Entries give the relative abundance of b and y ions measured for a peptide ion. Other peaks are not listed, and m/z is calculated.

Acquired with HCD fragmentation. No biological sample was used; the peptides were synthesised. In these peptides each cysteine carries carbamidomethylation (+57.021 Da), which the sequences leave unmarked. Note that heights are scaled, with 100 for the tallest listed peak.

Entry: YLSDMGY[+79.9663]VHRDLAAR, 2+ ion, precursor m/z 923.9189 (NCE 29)
    175.1190:25.0 [y1]
    246.1561:8.0 [y2]
    277.1547:8.0 [b2]
    317.1932:8.0 [y3]
    419.7357:4.0 [y7^2]
    430.2773:50.0 [y4]
    469.2700:8.0 [y8^2]
    479.2137:5.0 [b4]
    545.3042:13.0 [y5]
    590.7848:4.0 [y9^2]
    619.2955:7.0 [y10^2]
    684.8157:100.0 [y11^2]
    701.4053:6.0 [y6]
    742.3292:8.0 [y12^2]
    765.8260:4.0 [b12^2]
    785.8452:42.0 [y13^2]
    801.3445:3.0 [b13^2]
    838.4642:7.0 [y7]
    842.3873:14.0 [y14^2]
    1237.5837:4.0 [y10]
    1302.5337:3.0 [b10]
    1417.5607:17.0 [b11]
    1672.7189:4.0 [b14]

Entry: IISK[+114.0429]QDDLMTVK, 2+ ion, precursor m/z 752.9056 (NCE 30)
    147.1128:28.0 [y1]
    227.1754:39.0 [b2]
    246.1812:17.0 [y2]
    314.2074:8.0 [b3]
    347.2289:30.0 [y3]
    478.2694:17.0 [y4]
    591.3535:22.0 [y5]
    596.3055:28.0 [y9^2]
    639.8215:100.0 [y10^2]
    696.3636:35.0 [y11^2]
    706.3804:19.0 [y6]
    821.4073:44.0 [y7]
    914.4578:5.0 [b7]
    949.4659:73.0 [y8]
    1027.5419:5.0 [b8]
    1158.5823:4.0 [b9]
    1191.6038:19.0 [y9]
    1278.6359:88.0 [y10]

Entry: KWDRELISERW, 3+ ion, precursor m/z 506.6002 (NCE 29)
    289.1401:1.0 [y4^2]
    358.1797:1.0 [b5^2]
    361.1983:2.0 [y2]
    414.7218:5.0 [b6^2]
    471.2638:5.0 [b7^2]
    490.2408:2.0 [y3]
    544.7960:7.0 [y8^2]
    577.2729:17.0 [y4]
    602.3094:32.0 [y9^2]
    690.3569:6.0 [y5]
    695.3491:100.0 [y10^2]
    803.4410:1.0 [y6]
    828.4363:1.0 [b6]

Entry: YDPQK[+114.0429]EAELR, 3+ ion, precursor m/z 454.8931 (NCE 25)
    175.1190:2.0 [y1]
    279.0975:23.0 [b2]
    288.2030:10.0 [y2]
    373.6770:2.0 [b5^2]
    417.2456:12.0 [y3]
    430.2352:9.0 [y6^2]
    438.1983:2.0 [b6^2]
    488.2827:20.0 [y4]
    494.2645:2.0 [y7^2]
    504.2089:3.0 [b4]
    542.7909:100.0 [y8^2]
    600.3044:9.0 [y9^2]
    617.3253:14.0 [y5]
    746.3468:2.0 [b5]
    859.4632:4.0 [y6]

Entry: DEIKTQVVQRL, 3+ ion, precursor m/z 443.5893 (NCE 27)
    245.0768:6.0 [b2]
    258.1686:4.8 [y4^2]
    288.2030:14.3 [y2]
    358.1847:2.4 [b6^2]
    407.7189:2.4 [b7^2]
    416.2616:61.9 [y3]
    422.2560:1.2 [y7^2]
    486.3035:61.9 [y8^2]
    515.3300:100.0 [y4]
    599.3329:38.1 [b10^2]
    614.3984:56.0 [y5]
    742.4570:47.6 [y6]
    814.4305:9.5 [b7]
    843.5047:81.0 [y7]
    971.5997:6.0 [y8]

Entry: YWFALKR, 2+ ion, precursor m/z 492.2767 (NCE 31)
    175.1190:9.0 [y1]
    303.2139:3.0 [y2]
    317.7054:6.0 [y5^2]
    350.1499:24.0 [b2]
    410.7451:11.0 [y6^2]
    416.2980:6.0 [y3]
    487.3351:24.0 [y4]
    497.2183:2.0 [b3]
    634.4035:100.0 [y5]
    820.4828:14.0 [y6]

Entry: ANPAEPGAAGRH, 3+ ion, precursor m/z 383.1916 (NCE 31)
    156.0768:25.0 [y1]
    185.1033:2.0 [y3^2]
    186.0873:36.0 [b2]
    220.6219:21.0 [y4^2]
    256.1404:7.0 [y5^2]
    283.1401:2.0 [b3]
    284.6512:3.0 [y6^2]
    312.1779:2.0 [y2]
    333.1775:59.0 [y7^2]
    369.1993:29.0 [y3]
    397.6988:4.0 [y8^2]
    433.2174:1.0 [y9^2]
    440.2365:42.0 [y4]
    481.7438:11.0 [y10^2]
    483.2198:2.0 [b5]
    511.2736:15.0 [y5]
    568.2950:24.0 [y6]
    637.2940:1.0 [b7]
    665.3478:100.0 [y7]
    794.3904:14.0 [y8]
    865.4275:12.0 [y9]

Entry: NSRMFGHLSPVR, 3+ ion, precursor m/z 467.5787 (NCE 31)
    175.1190:22.0 [y1]
    186.1237:3.0 [y3^2]
    274.1874:2.0 [y2]
    354.7112:11.0 [y6^2]
    358.1833:4.0 [b3]
    371.2401:36.0 [y3]
    383.2219:3.0 [y7^2]
    415.6899:61.0 [b7^2]
    456.7561:2.0 [y8^2]
    458.2722:100.0 [y4]
    472.2320:11.0 [b8^2]
    489.2238:3.0 [b4]
    515.7480:14.0 [b9^2]
    522.2764:3.0 [y9^2]
    564.2744:3.0 [b10^2]
    571.3562:72.0 [y5]
    600.3270:3.0 [y10^2]
    613.8086:1.0 [b11^2]
    636.2922:7.0 [b5]
    643.8430:7.0 [y11^2]
    693.3137:57.0 [b6]
    708.4152:3.0 [y6]
    765.4366:3.0 [y7]
    830.3726:19.0 [b7]

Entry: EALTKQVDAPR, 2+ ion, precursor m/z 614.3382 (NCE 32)
    175.1190:18.9 [y1]
    201.0870:43.2 [b2]
    272.1717:16.2 [y2]
    314.1711:16.2 [b3]
    343.2088:78.4 [y3]
    407.2325:24.3 [y7^2]
    415.2187:10.8 [b4]
    457.7563:24.3 [y8^2]
    458.2358:27.0 [y4]
    514.2984:21.6 [y9^2]
    549.8170:16.2 [y10^2]
    557.3042:51.4 [y5]
    671.3723:8.1 [b6]
    685.3628:100.0 [y6]
    770.4407:5.4 [b7]
    813.4577:62.2 [y7]
    885.4677:10.8 [b8]
    914.5054:64.8 [y8]
    1027.5895:10.8 [y9]

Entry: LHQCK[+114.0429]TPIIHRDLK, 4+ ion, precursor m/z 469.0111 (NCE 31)
    147.1128:13.0 [y1]
    251.1503:30.0 [b2]
    260.1969:35.0 [y2]
    331.2064:10.0 [y8^3]
    334.6956:3.0 [y5^2]
    375.2238:1.0 [y3]
    379.2088:11.0 [b3]
    391.2376:8.0 [y6^2]
    441.7162:6.0 [b6^2]
    447.7796:8.0 [y7^2]
    490.2426:1.0 [b7^2]
    496.3060:100.0 [y8^2]
    498.9452:1.0 [y11^3]
    531.3250:5.0 [y4]
    538.6158:3.0 [b12^3]
    539.2395:8.0 [b4]
    546.8298:24.0 [y9^2]
    576.3105:2.0 [b13^3]
    587.3177:16.0 [y13^3]
    667.8988:2.0 [y10^2]
    668.3839:22.0 [y5]
    781.4679:25.0 [y6]
    807.4201:1.0 [b12^2]
    882.4250:2.0 [b6]
    894.5519:5.0 [y7]
    991.6047:4.0 [y8]